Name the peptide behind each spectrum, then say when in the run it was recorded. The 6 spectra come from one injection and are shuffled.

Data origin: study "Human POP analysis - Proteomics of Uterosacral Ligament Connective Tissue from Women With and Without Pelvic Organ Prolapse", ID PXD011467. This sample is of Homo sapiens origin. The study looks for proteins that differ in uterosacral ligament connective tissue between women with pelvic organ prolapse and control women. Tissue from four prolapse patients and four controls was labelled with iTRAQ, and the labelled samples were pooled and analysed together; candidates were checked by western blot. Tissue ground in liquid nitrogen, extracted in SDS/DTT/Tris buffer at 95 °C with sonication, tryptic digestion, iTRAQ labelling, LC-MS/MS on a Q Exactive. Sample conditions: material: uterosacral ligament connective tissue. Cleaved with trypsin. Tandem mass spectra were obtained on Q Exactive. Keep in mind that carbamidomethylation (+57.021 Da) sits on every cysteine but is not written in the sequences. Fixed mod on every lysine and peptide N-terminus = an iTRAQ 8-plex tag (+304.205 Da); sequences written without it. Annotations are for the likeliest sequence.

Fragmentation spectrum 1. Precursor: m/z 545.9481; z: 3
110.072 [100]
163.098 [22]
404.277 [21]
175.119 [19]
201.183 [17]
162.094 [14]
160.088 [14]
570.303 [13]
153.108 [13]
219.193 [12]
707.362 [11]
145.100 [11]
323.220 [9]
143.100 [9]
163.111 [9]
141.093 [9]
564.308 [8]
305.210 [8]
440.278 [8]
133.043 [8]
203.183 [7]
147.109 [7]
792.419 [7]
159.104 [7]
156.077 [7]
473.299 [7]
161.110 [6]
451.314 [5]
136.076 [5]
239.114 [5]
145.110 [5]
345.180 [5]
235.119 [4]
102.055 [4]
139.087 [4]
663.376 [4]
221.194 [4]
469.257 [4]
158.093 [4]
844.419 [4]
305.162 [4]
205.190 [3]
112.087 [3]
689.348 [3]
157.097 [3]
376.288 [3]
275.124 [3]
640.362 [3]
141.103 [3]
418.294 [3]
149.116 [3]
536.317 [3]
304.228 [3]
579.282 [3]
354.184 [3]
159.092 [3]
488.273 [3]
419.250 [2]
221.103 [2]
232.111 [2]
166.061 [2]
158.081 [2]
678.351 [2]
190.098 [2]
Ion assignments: [(175.119, "y1+"), (469.257, "y3+"), (570.303, "y4+"), (707.362, "y5+"), (354.184, "y5++"), (844.419, "y6+"), (404.277, "b1+"), (564.308, "b2+"), (663.376, "b3+"), (792.419, "b4+"), (158.093, "y1-NH3+"), (305.162, "y2-NH3+"), (689.348, "y5-H2O+"), (345.180, "y5-H2O++"), (376.288, "a1+"), (536.317, "a2+"), (221.103, "internal HT-H2O"), (239.114, "internal HT"), (275.124, "internal HH"), (102.055, "imm(E)"), (110.072, "imm(H)"), (112.087, "imm(R-NH3)"), (133.043, "imm(C(cam))"), (305.210, "tag ion")]
Shortlist: {"VCVEHHTFFR": 0.99}
Recorded at 37.4 min

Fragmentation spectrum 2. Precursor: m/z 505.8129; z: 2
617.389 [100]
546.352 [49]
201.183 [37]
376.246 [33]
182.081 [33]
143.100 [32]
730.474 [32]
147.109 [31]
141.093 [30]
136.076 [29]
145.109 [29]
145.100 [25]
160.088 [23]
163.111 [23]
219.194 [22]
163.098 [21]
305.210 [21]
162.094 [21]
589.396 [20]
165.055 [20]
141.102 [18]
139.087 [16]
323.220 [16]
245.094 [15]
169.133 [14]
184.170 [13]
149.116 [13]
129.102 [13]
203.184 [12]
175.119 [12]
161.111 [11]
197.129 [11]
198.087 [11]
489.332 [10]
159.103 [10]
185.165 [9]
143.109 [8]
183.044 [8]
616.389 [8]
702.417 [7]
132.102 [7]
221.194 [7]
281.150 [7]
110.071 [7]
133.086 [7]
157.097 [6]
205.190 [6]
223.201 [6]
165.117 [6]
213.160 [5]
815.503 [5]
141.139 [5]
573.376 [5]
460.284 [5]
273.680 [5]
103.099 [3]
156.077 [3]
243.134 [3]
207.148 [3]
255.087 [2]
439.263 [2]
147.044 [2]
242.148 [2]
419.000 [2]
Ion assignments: [(182.081, "y1+"), (281.150, "y2+"), (376.246, "b1+"), (489.332, "b2+"), (546.352, "b3+"), (617.389, "b4+"), (730.474, "b5+"), (589.396, "a4+"), (242.148, "internal LGA"), (136.076, "imm(Y)"), (305.210, "tag ion")]
Shortlist: {"ALGAIVY": 0.98}
Recorded at 65.7 min

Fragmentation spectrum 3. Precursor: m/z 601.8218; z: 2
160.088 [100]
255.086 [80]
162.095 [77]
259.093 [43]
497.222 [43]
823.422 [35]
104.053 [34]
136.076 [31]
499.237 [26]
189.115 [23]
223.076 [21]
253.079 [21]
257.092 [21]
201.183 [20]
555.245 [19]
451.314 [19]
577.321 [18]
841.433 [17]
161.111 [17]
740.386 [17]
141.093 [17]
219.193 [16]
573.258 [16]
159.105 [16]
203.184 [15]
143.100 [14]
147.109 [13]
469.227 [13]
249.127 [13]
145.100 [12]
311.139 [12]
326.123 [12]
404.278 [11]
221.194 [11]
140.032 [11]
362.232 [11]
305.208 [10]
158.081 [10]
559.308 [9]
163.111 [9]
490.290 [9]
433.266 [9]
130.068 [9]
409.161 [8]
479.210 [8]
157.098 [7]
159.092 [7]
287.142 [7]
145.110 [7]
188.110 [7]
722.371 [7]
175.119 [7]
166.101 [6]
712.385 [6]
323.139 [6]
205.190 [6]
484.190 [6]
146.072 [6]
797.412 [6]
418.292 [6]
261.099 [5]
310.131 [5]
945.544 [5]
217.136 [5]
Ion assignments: [(249.127, "y2+"), (362.232, "b1+"), (433.266, "b2+"), (490.290, "b3+"), (577.321, "b4+"), (740.386, "b5+"), (841.433, "b6+"), (559.308, "b4-H2O+"), (722.371, "b5-H2O+"), (823.422, "b6-H2O+"), (712.385, "a5+"), (104.053, "imm(M)"), (136.076, "imm(Y)"), (305.208, "tag ion")]
Shortlist: {"GAGSYTIMV": 0.99}
Recorded at 59.3 min

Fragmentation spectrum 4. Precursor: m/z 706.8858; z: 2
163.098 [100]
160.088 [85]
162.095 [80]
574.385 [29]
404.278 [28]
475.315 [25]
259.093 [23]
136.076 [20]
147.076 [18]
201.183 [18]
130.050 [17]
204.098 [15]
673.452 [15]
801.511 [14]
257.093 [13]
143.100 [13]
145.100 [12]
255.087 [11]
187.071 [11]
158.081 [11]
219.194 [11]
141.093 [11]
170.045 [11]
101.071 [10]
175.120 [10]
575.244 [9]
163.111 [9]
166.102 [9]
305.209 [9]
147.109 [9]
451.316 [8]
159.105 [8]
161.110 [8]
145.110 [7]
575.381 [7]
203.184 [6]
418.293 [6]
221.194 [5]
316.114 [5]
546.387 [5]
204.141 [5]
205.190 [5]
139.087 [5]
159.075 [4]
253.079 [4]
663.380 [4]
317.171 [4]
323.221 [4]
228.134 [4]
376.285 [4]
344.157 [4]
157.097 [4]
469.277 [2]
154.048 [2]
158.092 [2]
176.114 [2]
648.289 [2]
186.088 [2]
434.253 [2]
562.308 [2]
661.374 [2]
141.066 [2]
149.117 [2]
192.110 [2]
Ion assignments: [(147.076, "y1+"), (204.098, "y2+"), (404.278, "b1+"), (475.315, "b2+"), (574.385, "b3+"), (673.452, "b4+"), (801.511, "b5+"), (130.050, "y1-NH3+"), (186.088, "y2-H2O+"), (187.071, "y2-NH3+"), (344.157, "y4-H2O+"), (376.285, "a1+"), (546.387, "a3+"), (101.071, "imm(Q)"), (136.076, "imm(Y)"), (305.209, "tag ion")]
Shortlist: {"VAVVQYSGTGQ": 0.99}
Recorded at 46.1 min

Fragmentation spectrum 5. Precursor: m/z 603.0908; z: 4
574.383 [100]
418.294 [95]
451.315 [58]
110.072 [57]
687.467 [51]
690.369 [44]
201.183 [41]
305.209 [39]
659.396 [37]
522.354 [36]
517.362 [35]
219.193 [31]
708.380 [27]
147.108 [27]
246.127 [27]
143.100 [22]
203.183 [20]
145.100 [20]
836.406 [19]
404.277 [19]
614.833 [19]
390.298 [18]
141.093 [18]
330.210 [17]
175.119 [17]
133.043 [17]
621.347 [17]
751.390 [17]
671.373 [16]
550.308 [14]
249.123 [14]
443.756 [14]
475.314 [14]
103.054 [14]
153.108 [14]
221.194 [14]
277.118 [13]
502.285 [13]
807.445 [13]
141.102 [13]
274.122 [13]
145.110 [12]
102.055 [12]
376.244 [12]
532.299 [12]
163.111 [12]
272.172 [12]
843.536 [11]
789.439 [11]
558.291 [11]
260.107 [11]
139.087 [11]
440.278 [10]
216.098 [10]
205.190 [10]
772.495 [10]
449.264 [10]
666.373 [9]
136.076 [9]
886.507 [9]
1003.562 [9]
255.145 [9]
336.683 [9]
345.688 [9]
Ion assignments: [(451.315, "y1+"), (522.354, "y2+"), (330.210, "y3++"), (772.495, "y4+"), (843.536, "y5+"), (1003.562, "y6+"), (502.285, "y6++"), (666.373, "y9++"), (418.294, "b1+"), (517.362, "b2+"), (574.383, "b3+"), (687.467, "b4+"), (550.308, "y7-NH3++"), (390.298, "a1+"), (102.055, "imm(E)"), (110.072, "imm(H)"), (133.043, "imm(C(cam))"), (305.209, "tag ion")]
Shortlist: {"LVGLFEDTNLCAIHAK": 0.99}
Recorded at 72.9 min

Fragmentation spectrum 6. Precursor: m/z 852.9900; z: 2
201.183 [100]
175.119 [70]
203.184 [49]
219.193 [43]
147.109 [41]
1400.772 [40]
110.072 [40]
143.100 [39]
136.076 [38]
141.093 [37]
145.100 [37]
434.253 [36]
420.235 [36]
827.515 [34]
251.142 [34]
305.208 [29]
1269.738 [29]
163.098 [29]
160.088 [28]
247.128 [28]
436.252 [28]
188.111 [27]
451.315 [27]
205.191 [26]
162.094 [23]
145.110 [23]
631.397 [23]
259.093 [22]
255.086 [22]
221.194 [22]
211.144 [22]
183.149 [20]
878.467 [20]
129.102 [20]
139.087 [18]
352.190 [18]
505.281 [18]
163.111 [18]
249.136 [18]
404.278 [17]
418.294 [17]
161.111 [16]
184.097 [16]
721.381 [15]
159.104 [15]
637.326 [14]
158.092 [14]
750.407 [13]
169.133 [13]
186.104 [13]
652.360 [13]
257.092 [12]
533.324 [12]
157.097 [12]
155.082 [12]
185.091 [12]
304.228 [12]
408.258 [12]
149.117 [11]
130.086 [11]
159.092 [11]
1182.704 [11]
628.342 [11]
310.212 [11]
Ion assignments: [(175.119, "y1+"), (631.397, "y5+"), (827.515, "y7+"), (1182.704, "y11+"), (1269.738, "y12+"), (436.252, "b1+"), (637.326, "b4+"), (750.407, "b5+"), (878.467, "b6+"), (158.092, "y1-NH3+"), (505.281, "b2-H2O+"), (408.258, "a1+")]
Shortlist: {"MSGGLQPVPIVFR": 0.99}
Recorded at 60.8 min